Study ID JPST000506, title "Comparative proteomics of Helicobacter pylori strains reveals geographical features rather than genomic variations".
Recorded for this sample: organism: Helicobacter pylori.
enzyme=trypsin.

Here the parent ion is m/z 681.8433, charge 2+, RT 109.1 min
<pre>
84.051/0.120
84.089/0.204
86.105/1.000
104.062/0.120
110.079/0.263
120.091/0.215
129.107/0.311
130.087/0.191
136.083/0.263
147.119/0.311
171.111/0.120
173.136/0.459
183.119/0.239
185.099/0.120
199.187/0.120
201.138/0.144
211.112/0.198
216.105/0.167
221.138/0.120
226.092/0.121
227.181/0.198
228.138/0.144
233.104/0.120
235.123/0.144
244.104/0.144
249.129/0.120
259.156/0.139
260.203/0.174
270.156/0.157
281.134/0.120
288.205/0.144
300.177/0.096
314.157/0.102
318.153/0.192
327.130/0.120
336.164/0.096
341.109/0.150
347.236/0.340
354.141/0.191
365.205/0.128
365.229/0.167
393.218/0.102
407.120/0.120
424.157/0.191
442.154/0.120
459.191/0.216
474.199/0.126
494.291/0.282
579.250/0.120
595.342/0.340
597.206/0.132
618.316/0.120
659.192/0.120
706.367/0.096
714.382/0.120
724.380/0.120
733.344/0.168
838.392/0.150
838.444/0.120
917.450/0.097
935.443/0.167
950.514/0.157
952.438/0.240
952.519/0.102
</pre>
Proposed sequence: [Gln->pyro-Glu]-QVSINNETFSLK [near certain, 99%]
Elemental formula: C60H95N15O21 | Calculated monoisotopic mass: 1361.6827 Da | Precursor mass error: -7.8 ppm | Explained intensity: 29% | Bonds covered: 9 of 11 | Measured neutral mass: 1361.672 Da | Residues whose order the peaks leave open: Q1-V2, S3-I4
Marked peaks: y1-NH3 = 130.087; y1 = 147.119; a2 = 183.119; b2 = 211.112; y2 = 260.203; a3 = 270.156; y3 = 347.236; b4-H2O = 393.218; int. NNET = 459.191; y4 = 494.291; y5 = 595.342; y6-H2O = 706.367; y6 = 724.380; y7 = 838.444; y8-NH3 = 935.443; y8 = 952.438